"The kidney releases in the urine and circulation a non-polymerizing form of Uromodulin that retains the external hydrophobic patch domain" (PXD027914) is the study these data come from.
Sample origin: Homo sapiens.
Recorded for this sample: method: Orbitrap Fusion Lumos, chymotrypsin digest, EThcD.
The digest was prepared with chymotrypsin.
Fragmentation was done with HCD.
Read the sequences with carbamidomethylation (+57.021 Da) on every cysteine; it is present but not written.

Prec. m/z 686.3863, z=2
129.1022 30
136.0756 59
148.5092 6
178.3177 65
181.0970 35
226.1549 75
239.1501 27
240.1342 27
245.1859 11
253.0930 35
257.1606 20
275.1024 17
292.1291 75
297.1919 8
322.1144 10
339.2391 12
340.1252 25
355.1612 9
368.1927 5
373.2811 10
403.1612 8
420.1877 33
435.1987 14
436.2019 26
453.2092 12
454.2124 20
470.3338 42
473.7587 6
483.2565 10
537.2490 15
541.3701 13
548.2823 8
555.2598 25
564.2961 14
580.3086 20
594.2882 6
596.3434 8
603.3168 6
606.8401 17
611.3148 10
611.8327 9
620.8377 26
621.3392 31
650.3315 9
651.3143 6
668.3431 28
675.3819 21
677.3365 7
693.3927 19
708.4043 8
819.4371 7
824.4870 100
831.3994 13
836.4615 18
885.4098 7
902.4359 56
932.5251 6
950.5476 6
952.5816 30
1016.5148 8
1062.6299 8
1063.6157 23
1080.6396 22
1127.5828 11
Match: YQQKPGKAPELL, fairly high
Modified residues: none
Elemental formula: C63H102N16O18
Calculated mass: 1370.7558 Da
Share of listed intensity explained: 40%
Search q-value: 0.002
Species: Homo sapiens
Order taken from the database: Y1-Q2, P5-E10
Explained peaks:
824.4870,y8
292.1291,b2
136.0756,Imm-Y
420.1877,b3
621.3392,b11(2+) 13C
952.5816,y9
620.8377,b11(2+)
1063.6157,y10-NH3
1080.6396,y10
580.3086,int. PGKAPE
257.1606,int. GKA
275.1024,b2-NH3
564.2961,b10(2+)
245.1859,y2
1127.5828,b10
611.8327,b11-H2O(2+)
1062.6299,y10-H2O
297.1919,int. KAP
403.1612,b3-NH3
596.3434,y11-NH3(2+)
548.2823,b4